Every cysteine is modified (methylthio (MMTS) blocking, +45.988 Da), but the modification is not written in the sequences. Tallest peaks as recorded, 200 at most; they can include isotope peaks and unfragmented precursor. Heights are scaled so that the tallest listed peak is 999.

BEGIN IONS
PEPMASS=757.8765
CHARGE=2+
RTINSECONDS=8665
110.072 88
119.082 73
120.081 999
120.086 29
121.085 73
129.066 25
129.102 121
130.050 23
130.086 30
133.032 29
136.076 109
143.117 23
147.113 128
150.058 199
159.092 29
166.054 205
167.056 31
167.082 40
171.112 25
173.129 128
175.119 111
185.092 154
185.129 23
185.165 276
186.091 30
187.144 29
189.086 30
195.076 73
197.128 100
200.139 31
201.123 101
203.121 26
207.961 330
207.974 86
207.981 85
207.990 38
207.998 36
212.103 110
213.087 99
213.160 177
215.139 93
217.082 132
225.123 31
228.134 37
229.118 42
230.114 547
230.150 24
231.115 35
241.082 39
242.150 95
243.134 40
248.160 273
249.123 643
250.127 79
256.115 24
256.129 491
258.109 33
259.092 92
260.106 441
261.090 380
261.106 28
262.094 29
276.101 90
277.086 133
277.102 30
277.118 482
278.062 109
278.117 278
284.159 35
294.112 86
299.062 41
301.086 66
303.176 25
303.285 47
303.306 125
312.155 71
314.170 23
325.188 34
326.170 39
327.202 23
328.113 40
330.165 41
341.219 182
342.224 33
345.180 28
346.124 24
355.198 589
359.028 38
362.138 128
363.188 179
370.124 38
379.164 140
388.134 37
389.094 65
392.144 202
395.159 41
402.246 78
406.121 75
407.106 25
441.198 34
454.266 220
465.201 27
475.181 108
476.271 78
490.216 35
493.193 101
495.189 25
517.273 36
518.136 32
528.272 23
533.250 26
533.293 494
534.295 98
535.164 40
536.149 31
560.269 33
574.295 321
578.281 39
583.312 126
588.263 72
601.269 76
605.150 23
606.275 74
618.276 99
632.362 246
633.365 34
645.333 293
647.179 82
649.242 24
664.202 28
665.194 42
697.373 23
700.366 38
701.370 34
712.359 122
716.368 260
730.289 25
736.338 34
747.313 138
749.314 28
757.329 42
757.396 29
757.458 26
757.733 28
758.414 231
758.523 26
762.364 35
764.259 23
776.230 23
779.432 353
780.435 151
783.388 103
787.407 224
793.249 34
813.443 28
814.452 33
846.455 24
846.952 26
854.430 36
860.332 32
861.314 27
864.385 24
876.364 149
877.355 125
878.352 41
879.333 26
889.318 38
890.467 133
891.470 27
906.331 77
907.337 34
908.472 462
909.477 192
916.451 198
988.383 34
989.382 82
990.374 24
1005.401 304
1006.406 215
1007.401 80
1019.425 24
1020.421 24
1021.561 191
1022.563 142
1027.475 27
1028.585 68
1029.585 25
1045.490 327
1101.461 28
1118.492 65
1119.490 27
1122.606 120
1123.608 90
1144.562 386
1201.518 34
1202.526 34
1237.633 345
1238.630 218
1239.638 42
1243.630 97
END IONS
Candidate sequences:
1. EAAVVEEAAAGDVQR [strong, 90%]
Mods: none | Formula: C62H103N19O25 | Calculated monoisotopic mass: 1513.7372 Da | Error: +0.8 ppm | Share of listed intensity explained: 11% | Bond coverage: 12 of 14 | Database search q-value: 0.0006 | Protein: Notchless protein homolog 1 (Nle1, Q3URT5) | Location: 2-16 | Stretches of unproven order: E1-A3
Interpreted peaks: 175.119 = y1, 303.176 = y2, 402.246 = y3, 517.273 = y4, 574.295 = y5, 645.333 = y6, 716.368 = y7, 787.407 = y8, 916.451 = y9, 1045.490 = y10, 1144.562 = y11, 1243.630 = y12, 1027.475 = y10-18
Probable co-eluting peptide: FEDTLEFVGIDTK [z=2] - 147.113 = y1, 248.160 = y2, 277.118 = b2, 363.188 = y3, 392.144 = b3, 476.271 = y4, 493.193 = b4, 533.293 = y5, 606.275 = b5, 632.362 = y6, 779.432 = y7, 908.472 = y8, 1021.561 = y9, 1122.606 = y10, 1237.633 = y11

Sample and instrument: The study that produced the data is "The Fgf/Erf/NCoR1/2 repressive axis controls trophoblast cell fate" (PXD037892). This one is from Mus musculus. Sample conditions: strain: TSGFP trophoblast stem cell line; material: trophoblast stem cells; genotype: Tbl1x-3xFlag overexpression; treatment: PD0325901; dose: 3 µM; extract: anti-FLAG co-immunoprecipitation of nuclear extract, on-bead digest; method: Q Exactive HF. Proteins were cut into peptides with trypsin. Fragmentation type: HCD.